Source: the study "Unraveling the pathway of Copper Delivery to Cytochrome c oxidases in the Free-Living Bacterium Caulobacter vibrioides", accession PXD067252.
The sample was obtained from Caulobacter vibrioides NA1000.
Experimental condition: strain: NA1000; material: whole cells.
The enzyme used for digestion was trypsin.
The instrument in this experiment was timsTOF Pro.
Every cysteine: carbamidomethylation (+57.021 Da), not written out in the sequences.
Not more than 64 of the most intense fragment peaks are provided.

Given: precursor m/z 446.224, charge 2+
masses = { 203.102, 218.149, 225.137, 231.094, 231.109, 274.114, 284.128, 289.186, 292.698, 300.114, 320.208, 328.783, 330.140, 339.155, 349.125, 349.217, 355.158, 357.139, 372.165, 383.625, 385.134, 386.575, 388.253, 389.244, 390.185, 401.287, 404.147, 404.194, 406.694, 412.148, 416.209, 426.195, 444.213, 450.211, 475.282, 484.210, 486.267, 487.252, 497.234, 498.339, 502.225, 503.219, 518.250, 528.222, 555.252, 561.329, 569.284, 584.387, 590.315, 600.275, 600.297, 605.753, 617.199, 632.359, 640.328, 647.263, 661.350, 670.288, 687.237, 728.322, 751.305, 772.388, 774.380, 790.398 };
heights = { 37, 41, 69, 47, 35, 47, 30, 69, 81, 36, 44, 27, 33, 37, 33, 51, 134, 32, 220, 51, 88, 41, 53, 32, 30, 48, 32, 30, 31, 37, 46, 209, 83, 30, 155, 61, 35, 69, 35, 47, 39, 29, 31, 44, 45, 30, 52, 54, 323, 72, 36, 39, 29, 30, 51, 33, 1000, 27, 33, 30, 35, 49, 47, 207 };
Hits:
* TEADSVAAK (confidence 99%)
Modified residues: none | Chemical formula: C36H62N10O16 | Theoretical neutral mass: 890.4345 Da | Matched intensity: 43% | Bond coverage: 7 of 8 | Protein: N-succinylglutamate 5-semialdehyde dehydrogenase 1 (astD1, Q9AAL5) | Position in protein: 85-93 | Observed mass: 890.433 Da | Cleavage: one end was not made by the enzyme
Peak annotations:
a2: 203.102
y2: 218.149
b2: 231.094
b3-H2O: 284.128
y3: 289.186
y4: 388.253
y5: 475.282
y6: 590.315
y7: 661.350
y8-H2O: 772.388
y8: 790.398